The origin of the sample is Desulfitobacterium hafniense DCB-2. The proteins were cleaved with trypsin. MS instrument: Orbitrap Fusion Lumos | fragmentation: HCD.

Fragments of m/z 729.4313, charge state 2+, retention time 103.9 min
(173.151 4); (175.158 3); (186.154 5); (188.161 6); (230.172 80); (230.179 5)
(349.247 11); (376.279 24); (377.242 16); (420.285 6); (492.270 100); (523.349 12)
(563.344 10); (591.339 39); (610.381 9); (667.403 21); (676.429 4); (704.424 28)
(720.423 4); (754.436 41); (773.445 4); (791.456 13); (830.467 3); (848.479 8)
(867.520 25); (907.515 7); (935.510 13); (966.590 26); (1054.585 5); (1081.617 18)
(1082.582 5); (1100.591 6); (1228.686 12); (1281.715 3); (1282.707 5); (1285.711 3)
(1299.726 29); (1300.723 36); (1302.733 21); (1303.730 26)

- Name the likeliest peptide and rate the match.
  {"[TMT6plex]-FDVLSGSFK[TMT6plex]": "99%"}

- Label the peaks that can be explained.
  230.172: tag ion
349.247: a1
376.279: y1
377.242: b1
492.270: b2
523.349: y2
563.344: a3
591.339: b3
610.381: y3
667.403: y4
676.429: a4
704.424: b4
720.423: p-H2O^2+
754.436: y5
773.445: b5-H2O
791.456: b5
830.467: b6-H2O
848.479: b6
867.520: y6
907.515: a7
935.510: b7
966.590: y7
1054.585: a8
1081.617: y8
1082.582: b8

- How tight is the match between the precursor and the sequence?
  With a calculated m/z of 729.4239, the error comes to +10.2 ppm.

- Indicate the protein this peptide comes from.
  CoA-substrate-specific enzyme activase (Dhaf_2933, B8FYN3), residues 1267 to 1275.

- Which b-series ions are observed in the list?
  b1, b2, b3, b4, b5, b6, b7 and b8.

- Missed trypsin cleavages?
  No missed sites.